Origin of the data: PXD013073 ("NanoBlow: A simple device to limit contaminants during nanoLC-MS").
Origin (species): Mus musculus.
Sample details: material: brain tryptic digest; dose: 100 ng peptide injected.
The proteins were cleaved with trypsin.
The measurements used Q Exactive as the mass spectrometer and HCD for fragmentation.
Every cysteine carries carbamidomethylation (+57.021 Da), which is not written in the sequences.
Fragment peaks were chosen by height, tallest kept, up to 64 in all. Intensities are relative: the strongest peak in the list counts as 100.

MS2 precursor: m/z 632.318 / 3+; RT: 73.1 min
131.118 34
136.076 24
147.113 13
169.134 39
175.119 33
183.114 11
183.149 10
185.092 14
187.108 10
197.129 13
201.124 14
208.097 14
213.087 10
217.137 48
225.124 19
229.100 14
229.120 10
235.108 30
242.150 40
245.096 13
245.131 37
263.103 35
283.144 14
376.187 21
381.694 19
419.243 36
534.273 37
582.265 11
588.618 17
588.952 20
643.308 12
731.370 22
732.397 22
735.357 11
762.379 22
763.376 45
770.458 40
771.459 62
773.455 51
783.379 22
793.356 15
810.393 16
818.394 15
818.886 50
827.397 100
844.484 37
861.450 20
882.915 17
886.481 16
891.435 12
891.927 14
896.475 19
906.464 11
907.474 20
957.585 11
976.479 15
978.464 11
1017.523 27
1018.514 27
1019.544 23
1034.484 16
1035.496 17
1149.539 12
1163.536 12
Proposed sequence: LQQTQAQVDEVVDIMR plus a sodium ion in place of a proton (+21.982 Da), site not determined 90%
Protein's organism: Mus musculus
Fragment matches:
131.118 34 unknown
136.076 24 unknown
147.113 13 unknown
169.134 39 unknown
175.119 33 y1
183.114 11 unknown
183.149 10 unknown
185.092 14 unknown
187.108 10 unknown
197.129 13 unknown
201.124 14 unknown
208.097 14 unknown
213.087 10 unknown
217.137 48 unknown
225.124 19 b2-17
229.100 14 unknown
229.120 10 unknown
235.108 30 unknown
242.150 40 b2
245.096 13 unknown
245.131 37 unknown
263.103 35 unknown
283.144 14 unknown
376.187 21 unknown
381.694 19 unknown
419.243 36 y3
534.273 37 y4
582.265 11 unknown
588.618 17 unknown
588.952 20 unknown
643.308 12 unknown
731.370 22 unknown
732.397 22 y6
735.357 11 unknown
762.379 22 unknown
763.376 45 y13^2
770.458 40 unknown
771.459 62 unknown
773.455 51 unknown
783.379 22 unknown
793.356 15 unknown
810.393 16 unknown
818.394 15 y14-18^2
818.886 50 y14-17^2
827.397 100 y14^2
844.484 37 unknown
861.450 20 y7
882.915 17 y15-17^2
886.481 16 unknown
891.435 12 y15^2
891.927 14 unknown
896.475 19 unknown
906.464 11 unknown
907.474 20 unknown
957.585 11 unknown
976.479 15 unknown
978.464 11 unknown
1017.523 27 unknown
1018.514 27 unknown
1019.544 23 unknown
1034.484 16 b9
1035.496 17 b9 isotope
1149.539 12 unknown
1163.536 12 b10